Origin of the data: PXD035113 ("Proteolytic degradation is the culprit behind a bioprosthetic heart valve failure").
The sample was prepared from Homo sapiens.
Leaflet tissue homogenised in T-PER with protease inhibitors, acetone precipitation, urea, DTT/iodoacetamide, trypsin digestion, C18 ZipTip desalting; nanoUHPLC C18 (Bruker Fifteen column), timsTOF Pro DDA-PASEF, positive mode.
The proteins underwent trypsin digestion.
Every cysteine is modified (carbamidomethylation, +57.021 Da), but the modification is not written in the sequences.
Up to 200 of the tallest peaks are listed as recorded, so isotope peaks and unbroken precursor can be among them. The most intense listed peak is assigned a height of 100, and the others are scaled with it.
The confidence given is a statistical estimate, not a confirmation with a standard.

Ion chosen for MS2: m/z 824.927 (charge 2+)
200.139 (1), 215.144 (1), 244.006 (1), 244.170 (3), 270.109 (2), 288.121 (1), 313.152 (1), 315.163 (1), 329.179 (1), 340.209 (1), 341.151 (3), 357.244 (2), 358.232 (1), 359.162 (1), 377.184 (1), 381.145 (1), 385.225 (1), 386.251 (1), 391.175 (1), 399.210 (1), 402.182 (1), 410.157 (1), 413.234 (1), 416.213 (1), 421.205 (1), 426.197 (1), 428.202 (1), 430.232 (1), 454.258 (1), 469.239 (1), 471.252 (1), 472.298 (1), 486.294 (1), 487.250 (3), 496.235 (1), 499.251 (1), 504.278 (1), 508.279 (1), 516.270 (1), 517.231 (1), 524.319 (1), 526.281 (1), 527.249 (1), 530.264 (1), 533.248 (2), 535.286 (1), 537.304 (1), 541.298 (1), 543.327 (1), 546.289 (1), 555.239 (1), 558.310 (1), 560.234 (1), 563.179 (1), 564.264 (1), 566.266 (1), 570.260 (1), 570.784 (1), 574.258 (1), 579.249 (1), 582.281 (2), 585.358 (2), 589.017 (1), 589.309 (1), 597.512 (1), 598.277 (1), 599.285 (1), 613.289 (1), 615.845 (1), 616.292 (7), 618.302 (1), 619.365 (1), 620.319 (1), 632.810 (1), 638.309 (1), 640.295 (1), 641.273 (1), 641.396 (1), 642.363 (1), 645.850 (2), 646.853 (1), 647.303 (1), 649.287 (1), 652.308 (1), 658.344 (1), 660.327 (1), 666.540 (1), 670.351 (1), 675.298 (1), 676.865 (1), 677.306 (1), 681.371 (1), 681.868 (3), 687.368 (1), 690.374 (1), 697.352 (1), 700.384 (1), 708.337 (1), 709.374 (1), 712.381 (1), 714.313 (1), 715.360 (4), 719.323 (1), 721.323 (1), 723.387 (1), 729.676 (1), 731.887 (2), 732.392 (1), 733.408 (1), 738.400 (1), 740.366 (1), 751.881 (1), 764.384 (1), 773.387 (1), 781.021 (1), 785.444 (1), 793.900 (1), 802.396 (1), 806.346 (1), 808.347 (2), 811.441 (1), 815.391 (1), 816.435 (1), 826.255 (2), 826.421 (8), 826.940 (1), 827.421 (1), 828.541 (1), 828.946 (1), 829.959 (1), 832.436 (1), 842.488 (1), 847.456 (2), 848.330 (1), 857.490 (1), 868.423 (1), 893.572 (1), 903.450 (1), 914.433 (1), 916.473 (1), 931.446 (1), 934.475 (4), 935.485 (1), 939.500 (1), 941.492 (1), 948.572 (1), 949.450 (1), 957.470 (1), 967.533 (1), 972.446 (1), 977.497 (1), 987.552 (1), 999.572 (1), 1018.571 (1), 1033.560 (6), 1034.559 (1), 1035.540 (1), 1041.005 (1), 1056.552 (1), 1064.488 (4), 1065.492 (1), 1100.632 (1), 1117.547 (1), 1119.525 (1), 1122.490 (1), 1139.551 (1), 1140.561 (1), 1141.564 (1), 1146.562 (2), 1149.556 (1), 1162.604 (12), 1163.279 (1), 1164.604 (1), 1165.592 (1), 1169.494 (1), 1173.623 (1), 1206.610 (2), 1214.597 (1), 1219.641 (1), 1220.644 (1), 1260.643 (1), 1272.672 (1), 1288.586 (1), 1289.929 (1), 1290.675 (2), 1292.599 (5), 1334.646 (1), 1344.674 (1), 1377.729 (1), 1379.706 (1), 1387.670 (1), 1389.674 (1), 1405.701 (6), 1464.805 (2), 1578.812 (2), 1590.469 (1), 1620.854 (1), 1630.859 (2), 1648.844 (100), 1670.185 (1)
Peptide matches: {"ADTAKEVSFDVELPK": "99%"}
Calculated monoisotopic mass: 1647.8356 Da | Backbone bonds with an ion: 13 of 14 | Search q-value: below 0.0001 | Protein: Inter-alpha-trypsin inhibitor heavy chain H3 (ITIH3, Q06033) | Position in protein: 71-85 | Species: Homo sapiens | Order taken from the database: A1-D2
Peaks accounted for: 244.170 (y2), 270.109 (b3-H2O), 288.121 (b3), 329.179 (int AKE), 341.151 (b4-H2O), 357.244 (y3), 359.162 (b4), 416.213 (int DTAK), 430.232 (int TAKE), 469.239 (b5-H2O), 486.294 (y4), 487.250 (b5), 508.279 (y9-H2O^2), 582.281 (b11^2), 585.358 (y5), 598.277 (b6-H2O), 616.292 (b6), 645.850 (y11^2), 681.371 (y12^2), 687.368 (a7), 697.352 (b7-H2O), 700.384 (y6), 715.360 (b7), 723.387 (y13-NH3^2), 731.887 (y13^2), 732.392 (y13^2 13C), 751.881 (b14^2), 802.396 (b8), 847.456 (y7), 916.473 (y8-H2O), 931.446 (b9-H2O), 934.475 (y8), 935.485 (y8 13C), 949.450 (b9), 1033.560 (y9), 1034.559 (y9 13C), 1064.488 (b10), 1065.492 (b10 13C), 1162.604 (y10), 1272.672 (y11-H2O), 1290.675 (y11), 1292.599 (b12), 1387.670 (b13-H2O), 1405.701 (b13), 1648.844 (parent)